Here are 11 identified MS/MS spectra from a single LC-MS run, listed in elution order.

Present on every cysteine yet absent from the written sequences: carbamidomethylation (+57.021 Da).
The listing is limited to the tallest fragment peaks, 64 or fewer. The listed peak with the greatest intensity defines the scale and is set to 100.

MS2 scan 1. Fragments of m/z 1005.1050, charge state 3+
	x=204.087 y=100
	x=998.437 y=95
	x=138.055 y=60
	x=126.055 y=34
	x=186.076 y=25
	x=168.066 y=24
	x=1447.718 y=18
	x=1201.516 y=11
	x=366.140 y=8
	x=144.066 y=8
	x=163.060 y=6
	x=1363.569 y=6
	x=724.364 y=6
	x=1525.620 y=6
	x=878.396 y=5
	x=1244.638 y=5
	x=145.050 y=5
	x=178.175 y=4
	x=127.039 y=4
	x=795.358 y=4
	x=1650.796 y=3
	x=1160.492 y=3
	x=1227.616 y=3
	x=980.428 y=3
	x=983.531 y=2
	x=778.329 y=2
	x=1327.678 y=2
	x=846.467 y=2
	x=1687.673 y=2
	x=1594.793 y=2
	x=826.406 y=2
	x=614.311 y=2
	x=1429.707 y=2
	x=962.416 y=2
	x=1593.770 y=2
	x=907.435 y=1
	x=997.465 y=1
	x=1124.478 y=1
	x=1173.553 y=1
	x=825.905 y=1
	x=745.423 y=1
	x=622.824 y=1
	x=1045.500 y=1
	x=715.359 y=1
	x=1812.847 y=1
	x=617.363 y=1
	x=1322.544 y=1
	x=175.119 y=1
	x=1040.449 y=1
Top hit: FNHTQTIQQK, glycosylated (about 1769 Da of glycan, composition uncertain) (prob. 90%)
Peak labels: 138.055 (ox HexNAc fragment), 144.066 (ox HexNAc fragment), 168.066 (ox HexNAc-2H2O), 186.076 (ox HexNAc-H2O), 204.087 (ox HexNAc), 366.140 (ox HexHexNAc), 617.363 (y5), 622.824 (Y0 2+), 724.364 (Y1 2+), 745.423 (y6), 825.905 (Y2 2+), 826.406 (Y2 2+ isotope), 846.467 (y7), 983.531 (y8), 1244.638 (Y0), 1447.718 (Y1), 1593.770 (Y1+Fuc), 1650.796 (Y2), 1812.847 (Y3)

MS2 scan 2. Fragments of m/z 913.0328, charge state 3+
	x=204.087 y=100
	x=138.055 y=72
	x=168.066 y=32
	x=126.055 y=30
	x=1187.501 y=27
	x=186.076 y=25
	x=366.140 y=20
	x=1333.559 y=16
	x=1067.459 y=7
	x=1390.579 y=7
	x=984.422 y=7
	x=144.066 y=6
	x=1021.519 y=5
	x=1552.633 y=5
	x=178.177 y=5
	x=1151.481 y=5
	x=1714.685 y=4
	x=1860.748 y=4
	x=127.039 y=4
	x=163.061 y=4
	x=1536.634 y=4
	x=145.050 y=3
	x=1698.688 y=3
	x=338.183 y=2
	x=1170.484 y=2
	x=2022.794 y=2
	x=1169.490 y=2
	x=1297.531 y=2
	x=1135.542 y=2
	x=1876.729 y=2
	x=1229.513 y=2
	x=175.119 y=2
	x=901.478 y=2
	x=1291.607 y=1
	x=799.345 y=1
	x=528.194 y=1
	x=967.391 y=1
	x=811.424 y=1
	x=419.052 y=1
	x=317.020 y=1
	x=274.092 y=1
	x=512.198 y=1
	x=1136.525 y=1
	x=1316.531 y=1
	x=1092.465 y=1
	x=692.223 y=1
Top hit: NASNMEYR plus an N-glycan near 1753 Da; its composition is open (prob. 90%)
Peak labels: 138.055 (ox HexNAc fragment), 144.066 (ox HexNAc fragment), 168.066 (ox HexNAc-2H2O), 175.119 (y1), 186.076 (ox HexNAc-H2O), 204.087 (ox HexNAc), 338.183 (y2), 366.140 (ox HexHexNAc), 512.198 (ox HexHexNAcFuc), 528.194 (ox Hex2HexNAc), 799.345 (y6), 984.422 (Y0), 1187.501 (Y1), 1333.559 (Y1+Fuc), 1390.579 (Y2), 1536.634 (Y2+Fuc), 1552.633 (Y3), 1714.685 (Y4), 1876.729 (Y5)

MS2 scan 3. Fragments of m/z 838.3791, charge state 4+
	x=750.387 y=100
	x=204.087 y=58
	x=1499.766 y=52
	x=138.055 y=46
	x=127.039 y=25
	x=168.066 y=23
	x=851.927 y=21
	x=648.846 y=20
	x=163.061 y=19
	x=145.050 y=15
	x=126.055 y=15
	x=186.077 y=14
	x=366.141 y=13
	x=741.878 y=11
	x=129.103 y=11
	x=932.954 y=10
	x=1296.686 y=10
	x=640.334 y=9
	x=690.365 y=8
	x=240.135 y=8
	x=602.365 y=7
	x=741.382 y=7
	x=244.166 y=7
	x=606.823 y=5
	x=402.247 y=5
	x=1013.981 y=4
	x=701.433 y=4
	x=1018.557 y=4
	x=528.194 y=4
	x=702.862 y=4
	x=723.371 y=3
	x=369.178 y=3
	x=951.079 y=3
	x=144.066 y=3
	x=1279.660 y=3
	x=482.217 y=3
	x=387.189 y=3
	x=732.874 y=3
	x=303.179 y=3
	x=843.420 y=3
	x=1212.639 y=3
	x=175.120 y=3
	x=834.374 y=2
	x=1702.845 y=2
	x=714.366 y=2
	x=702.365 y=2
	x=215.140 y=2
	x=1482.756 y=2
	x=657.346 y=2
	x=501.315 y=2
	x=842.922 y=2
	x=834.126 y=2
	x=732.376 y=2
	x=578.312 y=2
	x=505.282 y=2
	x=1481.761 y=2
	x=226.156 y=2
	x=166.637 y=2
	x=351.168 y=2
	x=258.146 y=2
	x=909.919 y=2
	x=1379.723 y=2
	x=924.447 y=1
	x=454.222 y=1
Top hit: WTGHNVTVVQR plus an N-glycan near 2054 Da; its composition is open (prob. 90%)
Peak labels: 138.055 (ox HexNAc fragment), 144.066 (ox HexNAc fragment), 168.066 (ox HexNAc-2H2O), 175.120 (y1), 186.077 (ox HexNAc-H2O), 204.087 (ox HexNAc), 303.179 (y2), 366.141 (ox HexHexNAc), 402.247 (y3), 454.222 (a4), 482.217 (b4), 501.315 (y4), 505.282 (y9 2+), 528.194 (ox Hex2HexNAc), 602.365 (y5), 648.846 (Y0 2+), 701.433 (y6), 750.387 (Y1 2+), 851.927 (Y2 2+), 932.954 (Y3 2+), 1013.981 (Y4 2+), 1296.686 (Y0), 1499.766 (Y1), 1702.845 (Y2)

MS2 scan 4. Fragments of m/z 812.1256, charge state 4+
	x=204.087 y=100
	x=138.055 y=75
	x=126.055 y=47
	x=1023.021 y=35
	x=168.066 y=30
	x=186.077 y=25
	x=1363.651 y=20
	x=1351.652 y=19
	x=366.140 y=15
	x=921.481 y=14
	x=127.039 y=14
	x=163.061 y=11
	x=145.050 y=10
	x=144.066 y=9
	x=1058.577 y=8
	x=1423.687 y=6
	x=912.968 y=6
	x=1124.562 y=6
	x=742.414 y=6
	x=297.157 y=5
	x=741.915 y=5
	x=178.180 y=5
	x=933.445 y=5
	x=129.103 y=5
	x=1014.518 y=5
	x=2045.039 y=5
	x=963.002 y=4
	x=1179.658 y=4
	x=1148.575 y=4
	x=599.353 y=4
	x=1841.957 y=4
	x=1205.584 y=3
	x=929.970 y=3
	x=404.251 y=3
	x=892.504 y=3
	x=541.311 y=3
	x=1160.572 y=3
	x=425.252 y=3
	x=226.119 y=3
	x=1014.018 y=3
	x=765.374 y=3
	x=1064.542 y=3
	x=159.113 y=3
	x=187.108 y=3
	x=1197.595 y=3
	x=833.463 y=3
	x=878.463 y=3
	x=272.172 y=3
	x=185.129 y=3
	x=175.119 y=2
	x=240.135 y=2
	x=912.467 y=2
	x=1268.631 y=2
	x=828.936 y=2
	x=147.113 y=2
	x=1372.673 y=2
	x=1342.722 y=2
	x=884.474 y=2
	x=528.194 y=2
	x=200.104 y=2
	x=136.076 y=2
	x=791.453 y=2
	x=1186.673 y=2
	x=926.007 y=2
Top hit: SVAQNYSSITHLHSIGK plus an N-glycan near 1404 Da; its composition is open (prob. 90%)
Peak labels: 129.103 (y1-H2O), 136.076 (imm. Y), 138.055 (ox HexNAc fragment), 144.066 (ox HexNAc fragment), 147.113 (y1), 159.113 (y3 2+), 168.066 (ox HexNAc-2H2O), 186.077 (ox HexNAc-H2O), 187.108 (b2), 200.104 (internal-AQ), 204.087 (ox HexNAc), 240.135 (b3-H2O), 366.140 (ox HexHexNAc), 404.251 (y4), 528.194 (ox Hex2HexNAc), 541.311 (y5), 791.453 (y7), 892.504 (y8), 921.481 (Y0 2+), 1023.021 (Y1 2+), 1124.562 (Y2 2+), 1179.658 (y11), 1197.595 (Y2+Fuc 2+), 1205.584 (Y3 2+), 1342.722 (y12), 1841.957 (Y0), 2045.039 (Y1)

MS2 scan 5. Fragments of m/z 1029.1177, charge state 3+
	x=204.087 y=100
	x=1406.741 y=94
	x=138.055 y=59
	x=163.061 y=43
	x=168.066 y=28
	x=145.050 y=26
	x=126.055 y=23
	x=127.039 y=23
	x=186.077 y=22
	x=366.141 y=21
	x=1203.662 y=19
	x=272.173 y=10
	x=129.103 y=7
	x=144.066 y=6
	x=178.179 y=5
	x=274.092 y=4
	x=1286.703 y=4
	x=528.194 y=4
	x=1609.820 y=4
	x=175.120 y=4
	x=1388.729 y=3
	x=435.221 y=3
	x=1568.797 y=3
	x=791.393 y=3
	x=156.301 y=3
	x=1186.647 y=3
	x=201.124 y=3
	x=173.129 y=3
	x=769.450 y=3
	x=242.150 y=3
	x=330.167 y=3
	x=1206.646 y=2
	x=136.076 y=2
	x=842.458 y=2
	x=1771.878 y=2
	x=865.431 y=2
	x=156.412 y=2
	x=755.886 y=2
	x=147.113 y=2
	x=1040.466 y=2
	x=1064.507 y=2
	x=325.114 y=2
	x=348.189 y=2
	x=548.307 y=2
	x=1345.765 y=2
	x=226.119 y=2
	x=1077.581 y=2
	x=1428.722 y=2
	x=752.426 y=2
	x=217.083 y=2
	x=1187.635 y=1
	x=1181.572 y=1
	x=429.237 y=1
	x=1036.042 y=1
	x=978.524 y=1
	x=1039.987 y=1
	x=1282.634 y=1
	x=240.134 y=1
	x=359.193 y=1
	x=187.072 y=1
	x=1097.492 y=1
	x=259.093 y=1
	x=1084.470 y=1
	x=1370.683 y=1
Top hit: SLEVLNLSSNK plus an N-glycan near 1882 Da; its composition is open (prob. 90%)
Peak labels: 129.103 (y1-H2O), 138.055 (ox HexNAc fragment), 144.066 (ox HexNAc fragment), 147.113 (y1), 168.066 (ox HexNAc-2H2O), 173.129 (a2), 186.077 (ox HexNAc-H2O), 201.124 (b2), 204.087 (ox HexNAc), 274.092 (ox NeuAc-H2O), 330.167 (b3), 348.189 (y3), 366.141 (ox HexHexNAc), 429.237 (b4), 435.221 (y4), 528.194 (ox Hex2HexNAc), 548.307 (y5), 752.426 (b7-NH3), 769.450 (b7), 1203.662 (Y0), 1406.741 (Y1), 1609.820 (Y2), 1771.878 (Y3)

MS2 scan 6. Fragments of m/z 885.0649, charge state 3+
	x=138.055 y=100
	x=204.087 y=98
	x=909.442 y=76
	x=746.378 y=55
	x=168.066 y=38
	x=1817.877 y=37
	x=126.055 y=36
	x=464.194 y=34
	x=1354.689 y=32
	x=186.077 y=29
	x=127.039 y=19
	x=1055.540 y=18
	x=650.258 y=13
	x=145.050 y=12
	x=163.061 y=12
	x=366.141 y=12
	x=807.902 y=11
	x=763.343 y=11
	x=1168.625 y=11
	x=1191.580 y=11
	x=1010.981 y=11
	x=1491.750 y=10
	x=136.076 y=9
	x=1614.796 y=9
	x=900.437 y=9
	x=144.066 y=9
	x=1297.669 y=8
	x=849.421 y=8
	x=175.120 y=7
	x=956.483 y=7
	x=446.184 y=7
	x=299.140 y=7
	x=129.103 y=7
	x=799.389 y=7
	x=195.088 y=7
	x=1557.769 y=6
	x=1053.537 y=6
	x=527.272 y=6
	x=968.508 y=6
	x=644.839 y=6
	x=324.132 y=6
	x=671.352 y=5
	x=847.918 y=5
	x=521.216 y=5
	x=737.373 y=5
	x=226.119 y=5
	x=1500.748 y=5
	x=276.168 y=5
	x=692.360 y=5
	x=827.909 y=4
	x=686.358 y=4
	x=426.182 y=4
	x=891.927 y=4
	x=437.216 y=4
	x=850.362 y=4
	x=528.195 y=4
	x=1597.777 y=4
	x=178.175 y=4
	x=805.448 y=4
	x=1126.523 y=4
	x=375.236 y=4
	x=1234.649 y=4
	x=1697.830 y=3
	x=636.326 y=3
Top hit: YYHGELSYLN[Glycan:HexNAc2Hex3Fuc1]VTR (prob. 90%)
Modified residues: an N-glycan of composition HexNAc2Hex3Fuc1 on N10 | Monoisotopic mass: 2652.1589 Da | Cleavages seen: 9 of 12
Peak labels: 136.076 (imm. Y), 138.055 (ox HexNAc fragment), 144.066 (ox HexNAc fragment), 168.066 (ox HexNAc-2H2O), 175.120 (y1), 186.077 (ox HexNAc-H2O), 195.088 (internal-HG), 204.087 (ox HexNAc), 276.168 (y2), 299.140 (a2), 324.132 (internal-HGE), 366.141 (ox HexHexNAc), 375.236 (y3), 437.216 (internal-HGEL), 446.184 (b3-H2O), 464.194 (b3), 521.216 (b4), 528.195 (ox Hex2HexNAc), 636.326 (y11-NH3 2+), 644.839 (y11 2+), 650.258 (b5), 763.343 (b6), 807.902 (Y0 2+), 909.442 (Y1 2+), 1010.981 (Y2 2+), 1126.523 (b9), 1614.796 (Y0), 1817.877 (Y1)

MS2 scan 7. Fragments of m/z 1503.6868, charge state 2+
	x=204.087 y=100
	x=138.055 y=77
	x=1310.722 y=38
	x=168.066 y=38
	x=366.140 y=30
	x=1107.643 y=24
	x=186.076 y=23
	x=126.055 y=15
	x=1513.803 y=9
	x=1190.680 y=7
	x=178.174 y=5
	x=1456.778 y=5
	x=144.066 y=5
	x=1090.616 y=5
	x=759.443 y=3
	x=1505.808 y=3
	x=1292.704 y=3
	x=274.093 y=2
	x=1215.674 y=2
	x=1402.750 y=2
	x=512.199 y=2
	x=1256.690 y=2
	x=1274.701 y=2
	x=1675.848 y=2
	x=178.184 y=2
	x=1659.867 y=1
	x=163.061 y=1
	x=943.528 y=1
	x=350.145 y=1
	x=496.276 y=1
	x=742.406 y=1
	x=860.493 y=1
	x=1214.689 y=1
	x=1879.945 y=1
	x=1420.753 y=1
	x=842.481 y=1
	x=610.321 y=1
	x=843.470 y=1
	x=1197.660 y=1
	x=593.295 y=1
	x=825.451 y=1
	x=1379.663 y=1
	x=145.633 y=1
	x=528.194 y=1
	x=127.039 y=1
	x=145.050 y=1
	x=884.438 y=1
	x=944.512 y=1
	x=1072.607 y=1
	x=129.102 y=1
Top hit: VLTLANFTTK carrying about 1899 Da of N-glycan of unsettled composition (prob. 90%)
Peak labels: 129.102 (y1-H2O), 138.055 (ox HexNAc fragment), 144.066 (ox HexNAc fragment), 168.066 (ox HexNAc-2H2O), 186.076 (ox HexNAc-H2O), 204.087 (ox HexNAc), 366.140 (ox HexHexNAc), 496.276 (y4), 512.199 (ox HexHexNAcFuc), 528.194 (ox Hex2HexNAc), 593.295 (y5-NH3), 610.321 (y5), 742.406 (b7-NH3), 759.443 (b7), 842.481 (b8-H2O), 843.470 (b8-NH3), 860.493 (b8), 943.528 (b9-H2O), 944.512 (b9-NH3), 1107.643 (Y0), 1310.722 (Y1), 1456.778 (Y1+Fuc), 1513.803 (Y2), 1659.867 (Y2+Fuc), 1675.848 (Y3)

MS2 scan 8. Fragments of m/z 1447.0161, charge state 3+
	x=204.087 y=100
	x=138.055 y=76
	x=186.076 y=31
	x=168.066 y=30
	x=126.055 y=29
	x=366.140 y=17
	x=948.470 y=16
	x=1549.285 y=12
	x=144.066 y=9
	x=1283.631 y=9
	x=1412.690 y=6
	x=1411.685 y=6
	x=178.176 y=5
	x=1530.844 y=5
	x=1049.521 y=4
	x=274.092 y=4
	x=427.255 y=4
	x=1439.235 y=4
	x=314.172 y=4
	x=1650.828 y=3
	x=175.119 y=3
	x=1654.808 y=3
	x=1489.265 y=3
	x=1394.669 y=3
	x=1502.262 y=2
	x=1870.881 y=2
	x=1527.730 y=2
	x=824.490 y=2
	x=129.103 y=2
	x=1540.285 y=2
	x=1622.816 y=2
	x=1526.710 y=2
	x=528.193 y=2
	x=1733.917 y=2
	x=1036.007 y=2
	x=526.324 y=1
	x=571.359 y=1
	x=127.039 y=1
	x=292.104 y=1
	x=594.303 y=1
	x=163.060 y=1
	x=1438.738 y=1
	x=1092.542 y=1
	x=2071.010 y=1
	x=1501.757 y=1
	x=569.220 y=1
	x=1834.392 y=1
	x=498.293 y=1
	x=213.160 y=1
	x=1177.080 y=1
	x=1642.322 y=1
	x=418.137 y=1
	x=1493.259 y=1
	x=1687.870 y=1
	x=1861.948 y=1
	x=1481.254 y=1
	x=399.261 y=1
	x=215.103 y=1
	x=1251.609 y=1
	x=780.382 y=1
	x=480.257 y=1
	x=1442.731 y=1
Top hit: VDVIVANLTVTDKDQPHTPAWNAAYR carrying about 1445 Da of N-glycan of unsettled composition (prob. 90%)
Peak labels: 138.055 (ox HexNAc fragment), 144.066 (ox HexNAc fragment), 168.066 (ox HexNAc-2H2O), 175.119 (y1), 186.076 (ox HexNAc-H2O), 204.087 (ox HexNAc), 213.160 (internal-VI), 215.103 (b2), 314.172 (b3), 366.140 (ox HexHexNAc), 399.261 (a4), 427.255 (b4), 480.257 (y4), 526.324 (b5), 528.193 (ox Hex2HexNAc), 594.303 (y5), 780.382 (y6), 824.490 (b8), 948.470 (y8), 1036.007 (y18 2+), 1049.521 (y9), 1092.542 (y19 2+), 1283.631 (y11), 1394.669 (y12-NH3), 1411.685 (y12), 1412.690 (y12 isotope), 1526.710 (y13), 1549.285 (Y1 2+), 1650.828 (Y2 2+), 1654.808 (y14), 1870.881 (y16), 2071.010 (y18)

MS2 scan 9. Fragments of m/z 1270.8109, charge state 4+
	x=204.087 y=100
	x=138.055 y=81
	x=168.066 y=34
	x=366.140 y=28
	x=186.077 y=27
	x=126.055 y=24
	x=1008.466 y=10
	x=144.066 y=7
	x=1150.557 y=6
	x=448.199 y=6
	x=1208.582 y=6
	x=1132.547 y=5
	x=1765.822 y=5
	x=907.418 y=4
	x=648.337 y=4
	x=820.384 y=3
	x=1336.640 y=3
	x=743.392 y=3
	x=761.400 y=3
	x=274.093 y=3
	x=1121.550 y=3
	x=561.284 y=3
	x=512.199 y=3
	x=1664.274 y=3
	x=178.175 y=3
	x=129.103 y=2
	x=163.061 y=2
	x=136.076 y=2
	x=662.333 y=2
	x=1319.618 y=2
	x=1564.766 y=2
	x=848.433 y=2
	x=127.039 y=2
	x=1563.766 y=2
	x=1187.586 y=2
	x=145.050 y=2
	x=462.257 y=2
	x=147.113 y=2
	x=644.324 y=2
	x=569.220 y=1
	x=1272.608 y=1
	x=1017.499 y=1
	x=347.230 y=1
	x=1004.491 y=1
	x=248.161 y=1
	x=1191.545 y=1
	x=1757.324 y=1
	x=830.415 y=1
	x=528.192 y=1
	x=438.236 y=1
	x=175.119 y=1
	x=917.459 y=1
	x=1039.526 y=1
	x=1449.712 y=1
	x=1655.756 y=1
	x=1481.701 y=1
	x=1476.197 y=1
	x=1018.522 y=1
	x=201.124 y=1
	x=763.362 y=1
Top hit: FYHITVSSSQPNSSNDNIQSITSGDWDVTK with an N-glycan of about 1753 Da, composition not settled (prob. 90%)
Peak labels: 129.103 (y1-H2O), 136.076 (imm. Y), 138.055 (ox HexNAc fragment), 144.066 (ox HexNAc fragment), 147.113 (y1), 168.066 (ox HexNAc-2H2O), 186.077 (ox HexNAc-H2O), 201.124 (internal-TV), 204.087 (ox HexNAc), 248.161 (y2), 347.230 (y3), 366.140 (ox HexHexNAc), 448.199 (b3), 462.257 (y4), 512.199 (ox HexHexNAcFuc), 528.192 (ox Hex2HexNAc), 561.284 (b4), 644.324 (b5-H2O), 648.337 (y5), 662.333 (b5), 743.392 (b6-H2O), 761.400 (b6), 763.362 (y6), 820.384 (y7), 830.415 (b7-H2O), 848.433 (b7), 907.418 (y8), 917.459 (b8-H2O), 1004.491 (b9-H2O), 1008.466 (y9), 1121.550 (y10), 1132.547 (b10-H2O), 1150.557 (b10), 1208.582 (y11), 1319.618 (y12-NH3), 1336.640 (y12), 1563.766 (y14), 1564.766 (y14 isotope), 1664.274 (Y0 2+), 1765.822 (Y1 2+)

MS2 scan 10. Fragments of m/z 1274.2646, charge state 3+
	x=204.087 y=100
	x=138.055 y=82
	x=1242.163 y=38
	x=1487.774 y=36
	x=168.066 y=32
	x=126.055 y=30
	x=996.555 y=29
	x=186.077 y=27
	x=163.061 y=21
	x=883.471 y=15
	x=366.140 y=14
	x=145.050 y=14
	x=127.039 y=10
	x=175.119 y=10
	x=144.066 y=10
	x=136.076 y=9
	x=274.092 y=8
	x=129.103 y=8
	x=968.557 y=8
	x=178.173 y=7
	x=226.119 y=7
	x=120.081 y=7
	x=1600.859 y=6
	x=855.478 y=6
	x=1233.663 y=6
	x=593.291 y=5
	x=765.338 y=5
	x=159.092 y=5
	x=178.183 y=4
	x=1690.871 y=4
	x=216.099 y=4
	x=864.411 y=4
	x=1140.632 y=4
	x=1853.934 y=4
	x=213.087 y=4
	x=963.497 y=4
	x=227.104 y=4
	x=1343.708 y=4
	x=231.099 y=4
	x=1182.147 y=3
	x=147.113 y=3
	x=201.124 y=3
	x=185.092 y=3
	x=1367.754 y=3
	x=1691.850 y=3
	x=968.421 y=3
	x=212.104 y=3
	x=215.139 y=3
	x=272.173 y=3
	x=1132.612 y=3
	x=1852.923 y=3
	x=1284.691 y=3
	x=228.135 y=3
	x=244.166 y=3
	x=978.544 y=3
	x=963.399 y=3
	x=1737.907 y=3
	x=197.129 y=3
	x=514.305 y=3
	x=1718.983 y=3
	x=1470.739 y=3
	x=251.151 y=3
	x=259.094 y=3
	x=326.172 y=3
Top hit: GLLTFVDHLPVTQVVVGDTNR plus an N-glycan near 1541 Da; its composition is open (prob. 90%)
Peak labels: 120.081 (imm. F), 138.055 (ox HexNAc fragment), 144.066 (ox HexNAc fragment), 168.066 (ox HexNAc-2H2O), 175.119 (y1), 186.077 (ox HexNAc-H2O), 197.129 (internal-PV), 201.124 (internal-VT), 204.087 (ox HexNAc), 215.139 (internal-LT), 216.099 (internal-TN), 228.135 (internal-QV), 251.151 (internal-HL), 366.140 (ox HexHexNAc), 514.305 (b5-H2O), 855.478 (a8), 883.471 (b8), 968.557 (a9), 978.544 (b9-H2O), 996.555 (b9), 1140.632 (Y0 2+), 1242.163 (Y1 2+), 1284.691 (y12), 1343.708 (Y2 2+), 1718.983 (b16)

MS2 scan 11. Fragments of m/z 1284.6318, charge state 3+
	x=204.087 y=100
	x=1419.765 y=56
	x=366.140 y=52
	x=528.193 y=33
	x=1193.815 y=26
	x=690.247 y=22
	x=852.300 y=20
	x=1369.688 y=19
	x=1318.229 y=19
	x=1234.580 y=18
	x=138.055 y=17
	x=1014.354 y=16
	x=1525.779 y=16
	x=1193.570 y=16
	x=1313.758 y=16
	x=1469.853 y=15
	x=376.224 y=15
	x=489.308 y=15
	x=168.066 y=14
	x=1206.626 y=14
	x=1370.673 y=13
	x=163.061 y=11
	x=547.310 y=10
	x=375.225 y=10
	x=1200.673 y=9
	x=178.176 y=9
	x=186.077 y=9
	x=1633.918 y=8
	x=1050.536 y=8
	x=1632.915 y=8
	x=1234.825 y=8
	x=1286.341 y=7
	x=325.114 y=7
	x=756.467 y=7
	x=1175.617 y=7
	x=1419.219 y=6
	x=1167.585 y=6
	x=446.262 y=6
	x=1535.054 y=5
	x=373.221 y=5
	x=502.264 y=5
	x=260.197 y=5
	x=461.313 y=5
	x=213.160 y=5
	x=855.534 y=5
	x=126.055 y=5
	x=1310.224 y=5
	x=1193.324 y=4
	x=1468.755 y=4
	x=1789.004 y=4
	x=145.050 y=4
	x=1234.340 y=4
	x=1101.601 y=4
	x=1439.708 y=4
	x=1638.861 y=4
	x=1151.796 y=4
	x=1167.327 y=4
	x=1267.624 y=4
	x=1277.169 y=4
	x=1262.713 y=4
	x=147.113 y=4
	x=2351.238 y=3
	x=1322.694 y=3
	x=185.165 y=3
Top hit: LVYLPAVVMDVLGVYGVSNVTADLK with an N-glycan of about 1216 Da, composition not settled (prob. 90%)
Peak labels: 138.055 (ox HexNAc fragment), 147.113 (y1), 168.066 (ox HexNAc-2H2O), 185.165 (a2), 186.077 (ox HexNAc-H2O), 204.087 (ox HexNAc), 213.160 (b2), 260.197 (y2), 366.140 (ox HexHexNAc), 375.225 (y3), 376.224 (b3), 446.262 (y4), 461.313 (a4), 489.308 (b4), 528.193 (ox Hex2HexNAc), 547.310 (y5), 756.467 (b7), 855.534 (b8), 1101.601 (b10), 1200.673 (b11), 1313.758 (b12), 1318.229 (Y0 2+), 1322.694 (y13), 1419.765 (Y1 2+), 1469.853 (b14), 1632.915 (b15), 1633.918 (b15 isotope), 1789.004 (b17)

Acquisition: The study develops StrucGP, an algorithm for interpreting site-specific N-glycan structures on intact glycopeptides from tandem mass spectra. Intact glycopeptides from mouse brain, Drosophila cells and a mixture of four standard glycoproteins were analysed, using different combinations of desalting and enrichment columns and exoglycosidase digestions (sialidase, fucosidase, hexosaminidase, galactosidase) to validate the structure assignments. Conditions of this sample: organism: Mus musculus; material: brain; treatment: untreated; extract: MAX glycopeptide enrichment. Enzyme used for proteolysis: trypsin. Note that the data were acquired on Orbitrap Fusion Lumos with HCD fragmentation.